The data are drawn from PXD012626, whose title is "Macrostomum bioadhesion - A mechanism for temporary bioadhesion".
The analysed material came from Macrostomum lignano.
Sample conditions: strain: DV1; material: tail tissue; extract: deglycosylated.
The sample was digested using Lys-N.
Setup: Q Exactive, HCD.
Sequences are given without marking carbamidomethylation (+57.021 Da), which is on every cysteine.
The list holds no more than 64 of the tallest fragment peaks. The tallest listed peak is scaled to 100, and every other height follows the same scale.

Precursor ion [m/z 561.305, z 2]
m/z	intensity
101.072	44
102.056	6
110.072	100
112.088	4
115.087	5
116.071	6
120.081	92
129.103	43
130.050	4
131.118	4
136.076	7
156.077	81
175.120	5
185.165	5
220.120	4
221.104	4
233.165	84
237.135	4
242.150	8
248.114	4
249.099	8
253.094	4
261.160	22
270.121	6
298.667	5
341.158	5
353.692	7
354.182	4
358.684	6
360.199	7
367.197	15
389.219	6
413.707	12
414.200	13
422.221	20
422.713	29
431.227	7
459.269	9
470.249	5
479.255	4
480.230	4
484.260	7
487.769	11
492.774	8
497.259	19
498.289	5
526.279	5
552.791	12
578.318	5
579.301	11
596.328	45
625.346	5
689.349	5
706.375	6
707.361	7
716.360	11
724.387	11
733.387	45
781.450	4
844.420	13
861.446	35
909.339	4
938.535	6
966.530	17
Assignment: FLQHVRANH - 0.99
PTMs: none
Elemental formula: C50H76N18O12
Bond coverage: 8 of 8
Termini: one end was not made by the enzyme
Annotation: 101.072 (immonium Q), 110.072 (immonium H), 112.088 (immonium R-NH3), 120.081 (immonium F), 156.077 (y_1), 233.165 (a_2), 237.135 (internal HV), 242.150 (internal LQ), 253.094 (y_2-NH3), 261.160 (b_2), 270.121 (y_2), 298.667 (y_5 2+), 341.158 (y_3), 358.684 (y_6-NH3 2+), 367.197 (y_6 2+), 389.219 (b_3), 422.713 (y_7-NH3 2+), 431.227 (y_7 2+), 479.255 (y_8-NH3 2+), 480.230 (y_4-NH3), 487.769 (y_8 2+), 497.259 (y_4), 526.279 (b_4), 552.791 (precursor-NH3 2+), 579.301 (y_5-NH3), 596.328 (y_5), 625.346 (b_5), 716.360 (y_6-NH3), 733.387 (y_6), 781.450 (b_6), 844.420 (y_7-NH3), 861.446 (y_7), 938.535 (a_8), 966.530 (b_8)